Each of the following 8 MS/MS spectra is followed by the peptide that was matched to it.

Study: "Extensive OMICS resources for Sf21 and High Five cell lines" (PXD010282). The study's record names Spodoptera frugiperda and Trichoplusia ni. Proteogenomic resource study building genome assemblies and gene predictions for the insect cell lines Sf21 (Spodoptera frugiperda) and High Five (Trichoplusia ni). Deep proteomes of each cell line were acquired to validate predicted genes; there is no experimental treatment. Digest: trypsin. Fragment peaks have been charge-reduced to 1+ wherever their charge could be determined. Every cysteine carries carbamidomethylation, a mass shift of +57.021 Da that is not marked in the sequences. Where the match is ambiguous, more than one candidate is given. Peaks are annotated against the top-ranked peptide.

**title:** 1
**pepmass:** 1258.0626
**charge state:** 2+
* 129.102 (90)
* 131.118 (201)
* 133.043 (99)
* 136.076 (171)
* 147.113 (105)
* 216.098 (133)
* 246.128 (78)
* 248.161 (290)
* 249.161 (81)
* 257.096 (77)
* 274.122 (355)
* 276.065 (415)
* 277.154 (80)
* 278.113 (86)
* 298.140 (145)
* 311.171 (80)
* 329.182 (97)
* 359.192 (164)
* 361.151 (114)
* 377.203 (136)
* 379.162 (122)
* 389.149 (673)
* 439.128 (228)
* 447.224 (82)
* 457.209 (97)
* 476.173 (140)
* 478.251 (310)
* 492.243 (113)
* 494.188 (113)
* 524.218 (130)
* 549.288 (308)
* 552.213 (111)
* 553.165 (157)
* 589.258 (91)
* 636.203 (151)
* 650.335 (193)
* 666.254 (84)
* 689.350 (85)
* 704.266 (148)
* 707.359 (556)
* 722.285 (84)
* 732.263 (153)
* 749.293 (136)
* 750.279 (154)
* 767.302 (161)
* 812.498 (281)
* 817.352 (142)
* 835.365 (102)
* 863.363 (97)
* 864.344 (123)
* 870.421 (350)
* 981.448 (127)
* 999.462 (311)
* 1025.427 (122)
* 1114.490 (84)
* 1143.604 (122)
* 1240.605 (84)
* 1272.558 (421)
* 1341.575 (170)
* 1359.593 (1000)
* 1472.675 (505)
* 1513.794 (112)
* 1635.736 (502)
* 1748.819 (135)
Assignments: y1 = 147.11, y2 = 248.16, y3 = 377.20, y4 = 478.25, y5 = 549.29, y6 = 650.34, y7 = 707.36, y8 = 870.42, y9 = 999.46, y10 = 1114.49, y12 = 1272.56, y13 = 1359.59, y14 = 1472.68, y15 = 1635.74, y16 = 1748.82, b2 = 274.12, b3 = 389.15, b4 = 552.21, b5 = 666.25, b6 = 767.30, y1-H2O = 129.10, y3-H2O = 359.19, y7-H2O = 689.35, y9-H2O = 981.45, y13-H2O = 1341.58, b6-H2O = 749.29, b6-NH3 = 750.28, b7-NH3 = 863.36, a2 = 246.13, a3 = 361.15, a4 = 524.22, int. NT = 216.10, int. LY-CO = 249.16, int. CD = 276.07, int. LY = 277.15, int. YN = 278.11, int. NTL-H2O = 311.17, int. NTL = 329.18, int. YNT = 379.16, int. CDY = 439.13, int. YNTL = 492.24, int. DYNT = 494.19, Imm-C(cam) = 133.04, Imm-Y = 136.08
Peptide call: LCDYNTLYISGTDEYGTATETK, 99%

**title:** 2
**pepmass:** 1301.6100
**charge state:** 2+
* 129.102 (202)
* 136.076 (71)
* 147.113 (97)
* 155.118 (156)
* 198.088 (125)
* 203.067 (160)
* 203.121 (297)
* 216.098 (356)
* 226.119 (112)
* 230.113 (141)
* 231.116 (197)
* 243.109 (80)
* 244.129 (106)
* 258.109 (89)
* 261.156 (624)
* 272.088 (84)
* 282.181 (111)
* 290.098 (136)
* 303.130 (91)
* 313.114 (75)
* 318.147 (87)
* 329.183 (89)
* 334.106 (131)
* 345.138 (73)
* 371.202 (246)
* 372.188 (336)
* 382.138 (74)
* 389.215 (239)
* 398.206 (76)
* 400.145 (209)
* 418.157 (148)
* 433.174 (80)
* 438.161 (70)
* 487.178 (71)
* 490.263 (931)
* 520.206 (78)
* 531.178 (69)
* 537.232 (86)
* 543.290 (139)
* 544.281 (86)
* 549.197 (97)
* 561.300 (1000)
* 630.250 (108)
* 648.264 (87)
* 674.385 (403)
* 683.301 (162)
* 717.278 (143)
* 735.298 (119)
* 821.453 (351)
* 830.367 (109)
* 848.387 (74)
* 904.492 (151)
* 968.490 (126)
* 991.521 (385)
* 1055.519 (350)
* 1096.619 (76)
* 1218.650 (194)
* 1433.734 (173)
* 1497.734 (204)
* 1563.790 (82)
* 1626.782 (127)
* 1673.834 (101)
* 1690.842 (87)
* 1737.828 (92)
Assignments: y1 = 147.11, y2 = 261.16, y3 = 389.22, y4 = 490.26, y5 = 561.30, y6 = 674.39, y7 = 821.45, y8 = 968.49, y9 = 1055.52, y13 = 1497.73, y14 = 1626.78, b2 = 231.12, b3 = 318.15, b4 = 433.17, b5 = 520.21, b6 = 648.26, b7 = 735.30, b8 = 848.39, y1-H2O = 129.10, y2-NH3 = 244.13, y3-H2O = 371.20, y3-NH3 = 372.19, y5-H2O = 543.29, y8-CH4SO = 904.49, y9-CH4SO = 991.52, y11-CH4SO = 1218.65, y13-CH4SO = 1433.73, y15-CH4SO = 1690.84, y15-NH3 = 1737.83, b6-H2O = 630.25, b8-H2O = 830.37, a2 = 203.12, int. SQ-H2O = 198.09, int. SD = 203.07, int. SQ = 216.10, int. TQ = 230.11, int. QN = 243.11, int. QE = 258.11, int. SDS-H2O = 272.09, int. SDS = 290.10, int. SQS = 303.13, int. QSL = 329.18, int. MSD = 334.11, int. QES = 345.14, int. SDSQ = 418.16
Peptide call: VMSDSQSLQESQNLSM(ox)FLATQNK, 99%

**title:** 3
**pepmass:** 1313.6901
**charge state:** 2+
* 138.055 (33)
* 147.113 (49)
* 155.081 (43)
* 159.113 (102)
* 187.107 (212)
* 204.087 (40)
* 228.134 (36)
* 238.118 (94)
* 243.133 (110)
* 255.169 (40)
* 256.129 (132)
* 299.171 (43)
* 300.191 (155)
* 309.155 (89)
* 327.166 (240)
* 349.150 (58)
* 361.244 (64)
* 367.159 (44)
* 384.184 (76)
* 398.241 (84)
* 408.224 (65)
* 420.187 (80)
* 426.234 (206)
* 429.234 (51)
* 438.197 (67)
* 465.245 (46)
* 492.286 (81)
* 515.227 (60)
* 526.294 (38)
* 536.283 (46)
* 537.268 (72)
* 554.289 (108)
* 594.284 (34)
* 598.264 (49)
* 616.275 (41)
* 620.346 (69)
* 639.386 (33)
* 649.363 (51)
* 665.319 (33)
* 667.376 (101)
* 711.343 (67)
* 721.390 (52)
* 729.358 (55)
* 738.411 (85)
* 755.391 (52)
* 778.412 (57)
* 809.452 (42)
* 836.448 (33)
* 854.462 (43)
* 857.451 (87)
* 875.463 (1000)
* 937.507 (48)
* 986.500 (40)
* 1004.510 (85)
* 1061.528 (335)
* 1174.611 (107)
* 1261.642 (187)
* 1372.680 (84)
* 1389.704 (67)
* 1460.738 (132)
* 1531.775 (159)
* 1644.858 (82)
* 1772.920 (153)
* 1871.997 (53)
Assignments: y1 = 147.11, y3 = 361.24, y4 = 492.29, y5 = 620.35, y6 = 721.39, y7 = 778.41, y8 = 875.46, y9 = 1004.51, y10 = 1061.53, y11 = 1174.61, y12 = 1261.64, y13 = 1389.70, y14 = 1460.74, y15 = 1531.78, y16 = 1644.86, y18 = 1772.92, y19 = 1872.00, b2 = 187.11, b3 = 300.19, b4 = 429.23, b8 = 755.39, b9 = 854.46, y8-H2O = 857.45, y9-H2O = 986.50, y13-NH3 = 1372.68, b9-H2O = 836.45, a2 = 159.11, int. PG = 155.08, int. AVG = 228.13, int. PGT-H2O = 238.12, int. IE = 243.13, int. PGT = 256.13, int. AVGA = 299.17, int. PGTA = 327.17, int. PGTQ = 384.18, int. PGTAV = 426.23, int. PGTQM = 515.23, int. PGTQMT = 616.28
Peptide call: SVIEPGTAVGALAAQSIGEPGTQMTLK, 99%

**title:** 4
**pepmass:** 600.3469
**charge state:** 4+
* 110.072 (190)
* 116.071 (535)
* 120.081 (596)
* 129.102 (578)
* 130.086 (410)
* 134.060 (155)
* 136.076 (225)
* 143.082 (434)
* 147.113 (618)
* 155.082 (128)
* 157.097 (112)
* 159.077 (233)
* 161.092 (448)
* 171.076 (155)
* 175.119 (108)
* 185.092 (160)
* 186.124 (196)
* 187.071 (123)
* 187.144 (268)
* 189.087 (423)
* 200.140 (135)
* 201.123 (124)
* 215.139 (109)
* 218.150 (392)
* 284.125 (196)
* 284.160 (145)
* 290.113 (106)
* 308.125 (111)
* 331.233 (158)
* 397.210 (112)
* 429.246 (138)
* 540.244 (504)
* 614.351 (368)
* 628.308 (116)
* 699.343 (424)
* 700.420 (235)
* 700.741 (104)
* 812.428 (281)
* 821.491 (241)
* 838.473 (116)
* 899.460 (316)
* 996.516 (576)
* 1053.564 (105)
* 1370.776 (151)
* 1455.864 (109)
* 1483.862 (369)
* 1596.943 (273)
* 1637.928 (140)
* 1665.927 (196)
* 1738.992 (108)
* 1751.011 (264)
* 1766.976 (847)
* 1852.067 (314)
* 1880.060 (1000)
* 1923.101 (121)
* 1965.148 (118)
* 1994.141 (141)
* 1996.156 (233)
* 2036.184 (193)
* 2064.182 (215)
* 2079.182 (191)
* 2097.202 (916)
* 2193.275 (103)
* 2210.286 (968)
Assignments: y1 = 147.11, y2 = 218.15, y3 = 331.23, y6 = 614.35, y18 = 1996.16, y19 = 2097.20, y20 = 2210.29, b2 = 189.09, y1-H2O = 129.10, y1-NH3 = 130.09, y2-H2O = 200.14, y2-NH3 = 201.12, y19-H2O = 2079.18, y20-NH3 = 2193.28, b2-H2O = 171.08, b3-H2O = 284.16, a2 = 161.09, int. PGE = 284.13, int. LPGE = 397.21
Peptide call: STITSREVQTSVRLLLPGELAK, 90%

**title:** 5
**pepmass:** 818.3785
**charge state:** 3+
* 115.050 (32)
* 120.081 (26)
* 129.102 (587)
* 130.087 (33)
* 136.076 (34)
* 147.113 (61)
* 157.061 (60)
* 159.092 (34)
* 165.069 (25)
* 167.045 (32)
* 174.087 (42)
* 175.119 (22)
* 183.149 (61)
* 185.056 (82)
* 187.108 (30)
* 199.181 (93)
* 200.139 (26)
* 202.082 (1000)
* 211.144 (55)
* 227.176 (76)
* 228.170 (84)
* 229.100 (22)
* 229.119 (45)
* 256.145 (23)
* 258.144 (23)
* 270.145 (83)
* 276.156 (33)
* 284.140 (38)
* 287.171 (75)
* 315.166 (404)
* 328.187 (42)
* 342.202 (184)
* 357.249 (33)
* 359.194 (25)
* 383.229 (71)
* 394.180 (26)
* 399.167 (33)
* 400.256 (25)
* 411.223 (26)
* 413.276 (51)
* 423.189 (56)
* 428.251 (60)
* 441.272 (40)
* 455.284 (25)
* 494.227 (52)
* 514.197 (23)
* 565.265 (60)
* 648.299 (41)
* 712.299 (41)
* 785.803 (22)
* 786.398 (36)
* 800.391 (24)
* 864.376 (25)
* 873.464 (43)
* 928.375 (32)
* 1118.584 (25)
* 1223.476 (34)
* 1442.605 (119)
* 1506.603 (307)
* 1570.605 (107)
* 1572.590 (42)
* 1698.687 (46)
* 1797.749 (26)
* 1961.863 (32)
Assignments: y1 = 147.11, y2 = 276.16, y3 = 423.19, y4 = 494.23, y5 = 565.27, y6 = 712.30, y8 = 928.38, y13 = 1570.61, y13²⁺ = 785.80, y14 = 1698.69, b2 = 202.08, b3 = 315.17, b4 = 428.25, y1-H2O = 129.10, y1-NH3 = 130.09, y2-H2O = 258.14, y3-CH4SO = 359.19, y6-CH4SO = 648.30, y8-CH4SO = 864.38, y11-CH4SO = 1223.48, y13-CH4SO = 1506.60, b2-NH3 = 185.06, b4-NH3 = 411.22, a2 = 174.09, a3 = 287.17, a4 = 400.26, int. II-CO = 199.18, int. II = 227.18, int. VK = 228.17, int. LD = 229.12, int. PW-CO = 256.15, int. PW = 284.14, int. LDV = 328.19, int. ILD = 342.20, int. PWD = 399.17, int. ILDV = 441.27, int. IILD = 455.28, Imm-W = 159.09
Peptide call: SNIILDVKPWDDETDM(ox)AAM(ox)EK, 99%

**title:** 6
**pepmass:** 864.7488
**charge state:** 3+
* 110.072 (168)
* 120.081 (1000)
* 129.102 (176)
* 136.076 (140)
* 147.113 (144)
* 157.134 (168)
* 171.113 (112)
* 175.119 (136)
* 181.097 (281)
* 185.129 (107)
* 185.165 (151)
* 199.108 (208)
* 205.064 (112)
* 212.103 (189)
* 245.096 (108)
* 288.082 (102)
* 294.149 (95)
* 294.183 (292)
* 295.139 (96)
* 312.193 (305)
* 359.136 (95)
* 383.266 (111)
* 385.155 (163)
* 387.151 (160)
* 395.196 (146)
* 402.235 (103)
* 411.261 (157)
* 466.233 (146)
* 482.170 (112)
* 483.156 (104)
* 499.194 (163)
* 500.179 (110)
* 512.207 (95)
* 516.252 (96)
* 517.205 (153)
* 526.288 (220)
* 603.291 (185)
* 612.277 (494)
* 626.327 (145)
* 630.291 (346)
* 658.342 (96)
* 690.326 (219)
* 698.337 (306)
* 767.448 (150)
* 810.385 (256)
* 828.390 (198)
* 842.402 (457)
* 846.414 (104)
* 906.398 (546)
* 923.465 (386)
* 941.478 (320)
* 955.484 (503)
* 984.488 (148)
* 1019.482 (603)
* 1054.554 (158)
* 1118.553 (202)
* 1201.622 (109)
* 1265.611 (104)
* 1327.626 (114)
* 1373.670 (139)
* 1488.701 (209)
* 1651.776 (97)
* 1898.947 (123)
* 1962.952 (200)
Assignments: y1 = 147.11, y2 = 294.15, y3 = 395.20, y4 = 466.23, y5 = 603.29, y6 = 690.33, y8 = 906.40, y9 = 1019.48, y10 = 1118.55, y11 = 1265.61, y15 = 1651.78, y18 = 1962.95, b2 = 212.10, b3 = 359.14, b5 = 517.21, b6 = 630.29, b8 = 828.39, b9 = 941.48, b13 = 1327.63, y1-H2O = 129.10, y4-CH4SO = 402.24, y6-CH4SO = 626.33, y8-CH4SO = 842.40, y9-CH4SO = 955.48, y10-CH4SO = 1054.55, y11-CH4SO = 1201.62, y13-CH4SO = 1373.67, y14-CH4SO = 1488.70, y18-CH4SO = 1898.95, b3-CH4SO = 295.14, b5-H2O = 499.19, b5-NH3 = 500.18, b6-H2O = 612.28, b8-H2O = 810.39, b9-H2O = 923.47, int. PT-CO = 171.11, int. PT-H2O = 181.10, int. PT = 199.11, int. M(ox)G = 205.06, int. PM(ox) = 245.10, int. DGD = 288.08, int. TIP-H2O = 294.18, int. TIP = 312.19, int. VDGD = 387.15, int. PTLV = 411.26, int. PM(ox)GTI = 516.25, int. PTLVD = 526.29, Imm-H = 110.07, Imm-F = 120.08
Peptide call: NPM(ox)GTIPTLVDGDFVISESHATM(ox)K, 95%; PNM(ox)GTIPTLVDGDFVISESHATM(ox)K, 5%

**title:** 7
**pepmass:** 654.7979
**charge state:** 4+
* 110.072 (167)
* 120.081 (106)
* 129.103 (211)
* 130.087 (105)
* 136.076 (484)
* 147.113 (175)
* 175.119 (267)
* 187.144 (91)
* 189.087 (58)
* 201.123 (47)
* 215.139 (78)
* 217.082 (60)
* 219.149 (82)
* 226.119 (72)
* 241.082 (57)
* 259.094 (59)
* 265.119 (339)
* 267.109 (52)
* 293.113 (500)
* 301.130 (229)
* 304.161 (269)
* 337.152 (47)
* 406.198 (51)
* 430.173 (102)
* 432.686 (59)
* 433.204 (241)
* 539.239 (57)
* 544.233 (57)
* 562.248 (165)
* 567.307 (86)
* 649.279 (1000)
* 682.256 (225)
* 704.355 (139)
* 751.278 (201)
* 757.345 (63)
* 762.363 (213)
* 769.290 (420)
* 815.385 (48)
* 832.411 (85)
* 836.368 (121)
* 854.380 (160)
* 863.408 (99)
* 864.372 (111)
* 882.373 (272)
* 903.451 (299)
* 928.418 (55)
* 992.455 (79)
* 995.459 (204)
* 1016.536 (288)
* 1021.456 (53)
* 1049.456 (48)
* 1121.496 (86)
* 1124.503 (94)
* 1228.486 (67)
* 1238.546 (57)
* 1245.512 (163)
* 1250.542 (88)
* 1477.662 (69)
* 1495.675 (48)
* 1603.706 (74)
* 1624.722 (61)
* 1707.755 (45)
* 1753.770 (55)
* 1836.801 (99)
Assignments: y1 = 175.12, y2 = 304.16, y3 = 433.20, y4 = 562.25, y5 = 649.28, y6 = 762.36, y7 = 863.41, y8 = 992.46, y9 = 1121.50, y10 = 1250.54, b2 = 301.13, b3 = 430.17, b5 = 682.26, b6 = 769.29, b7 = 882.37, b8 = 995.46, b9 = 1124.50, b10 = 1238.55, b12 = 1495.68, b13 = 1624.72, b14 = 1753.77, y4-H2O = 544.23, y13-H2O = 1603.71, b6-H2O = 751.28, b7-H2O = 864.37, b7-H2O²⁺ = 432.69, b12-H2O = 1477.66, b15-H2O = 1836.80, a7 = 854.38, int. TL-CO = 187.14, int. SE-CO = 189.09, int. SL = 201.12, int. TL = 215.14, int. SE = 217.08, int. EE-H2O = 241.08, int. EE = 259.09, int. HE = 267.11, Imm-H = 110.07, Imm-Y = 136.08
Peptide call: YHEHDSLLENKEEETLSEEER, 99%

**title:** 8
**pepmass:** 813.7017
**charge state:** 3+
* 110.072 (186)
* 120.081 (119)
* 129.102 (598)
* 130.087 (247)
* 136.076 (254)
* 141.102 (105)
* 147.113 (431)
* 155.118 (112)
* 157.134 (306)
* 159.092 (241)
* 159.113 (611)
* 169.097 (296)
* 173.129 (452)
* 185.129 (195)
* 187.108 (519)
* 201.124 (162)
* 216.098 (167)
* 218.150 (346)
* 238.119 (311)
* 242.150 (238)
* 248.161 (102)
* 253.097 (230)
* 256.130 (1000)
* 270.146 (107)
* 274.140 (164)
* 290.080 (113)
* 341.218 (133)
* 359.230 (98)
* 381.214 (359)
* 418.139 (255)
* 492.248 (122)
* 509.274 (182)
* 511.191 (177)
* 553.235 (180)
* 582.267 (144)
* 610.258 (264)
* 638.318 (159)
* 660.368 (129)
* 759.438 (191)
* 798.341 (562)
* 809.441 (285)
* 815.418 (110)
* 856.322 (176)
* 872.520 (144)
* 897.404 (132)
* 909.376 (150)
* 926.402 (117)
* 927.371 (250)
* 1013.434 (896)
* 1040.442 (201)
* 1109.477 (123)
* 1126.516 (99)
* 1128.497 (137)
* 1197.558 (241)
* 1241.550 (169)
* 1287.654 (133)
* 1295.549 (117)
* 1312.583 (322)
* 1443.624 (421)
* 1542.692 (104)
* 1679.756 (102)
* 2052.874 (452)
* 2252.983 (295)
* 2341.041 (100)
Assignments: y1 = 147.11, y2 = 218.15, y3 = 381.21, y4 = 509.27, y5 = 638.32, y6 = 798.34, y7 = 926.40, y8 = 1013.43, y9 = 1126.52, y10 = 1197.56, y11 = 1312.58, y12 = 1443.62, y13 = 1542.69, y14 = 1679.76, y19 = 2052.87, y21 = 2252.98, b2 = 187.11, b3 = 274.14, b10 = 897.40, y1-H2O = 129.10, y1-NH3 = 130.09, y2-NH3 = 201.12, y4-NH3 = 492.25, y7-NH3 = 909.38, b2-H2O = 169.10, b3-H2O = 256.13, a2 = 159.11, int. AI-CO = 157.13, int. AI = 185.13, int. SQ = 216.10, int. CE = 290.08, int. QCE = 418.14, Imm-H = 110.07, Imm-Y = 136.08
Peptide call: VSSLGSGGDHVMDAISQCEQYAK, 99%